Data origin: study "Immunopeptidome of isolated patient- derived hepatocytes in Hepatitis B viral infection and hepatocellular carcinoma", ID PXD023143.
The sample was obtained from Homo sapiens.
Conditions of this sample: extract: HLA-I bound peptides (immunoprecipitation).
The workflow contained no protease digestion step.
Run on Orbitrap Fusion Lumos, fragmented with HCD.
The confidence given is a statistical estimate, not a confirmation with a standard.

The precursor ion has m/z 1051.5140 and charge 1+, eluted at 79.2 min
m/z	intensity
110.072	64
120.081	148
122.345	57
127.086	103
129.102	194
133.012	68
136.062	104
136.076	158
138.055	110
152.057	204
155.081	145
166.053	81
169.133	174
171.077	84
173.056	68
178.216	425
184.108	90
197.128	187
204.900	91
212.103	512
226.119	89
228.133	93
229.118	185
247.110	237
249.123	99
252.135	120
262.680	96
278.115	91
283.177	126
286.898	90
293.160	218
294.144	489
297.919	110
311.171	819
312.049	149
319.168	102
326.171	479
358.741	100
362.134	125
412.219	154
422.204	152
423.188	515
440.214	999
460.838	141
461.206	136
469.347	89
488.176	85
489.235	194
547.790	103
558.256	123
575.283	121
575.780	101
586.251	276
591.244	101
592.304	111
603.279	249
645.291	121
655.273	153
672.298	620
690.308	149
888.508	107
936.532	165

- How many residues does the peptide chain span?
  It contains 9 residues.

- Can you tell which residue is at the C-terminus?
  Methionine [M].

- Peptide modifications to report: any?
  No, none to report.

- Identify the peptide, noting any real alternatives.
  NPVEYSIVM
Reliability: almost certain, 99%

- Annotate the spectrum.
  y2 at 249.123; b2 at 212.103; b3 at 311.171; b4 at 440.214; b5 at 603.279; b6 at 690.308; b4-H2O at 422.204; b4-NH3 at 423.188; b5-NH3 at 586.251; b6-H2O at 672.298; a2 at 184.108; a3 at 283.177; a4 at 412.219; a5 at 575.283; int(PV-CO) at 169.133; int(PV) at 197.128; int(VE) at 229.118; int(PVE) at 326.171; int(PVEY) at 489.235; Imm-Y at 136.076

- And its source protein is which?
  Sphingomyelin phosphodiesterase 4 (SMPD4, Q9NXE4), residues 115 to 123.

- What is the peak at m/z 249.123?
  What appears at m/z 249.123 is y2, namely the last 2 residues (VM), charge 1+.

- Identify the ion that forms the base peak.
  That's b4 at m/z 440.214, in other words the first 4 residues (NPVE), charge 1+.

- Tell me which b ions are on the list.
  b2, b3, b4, b5 and b6.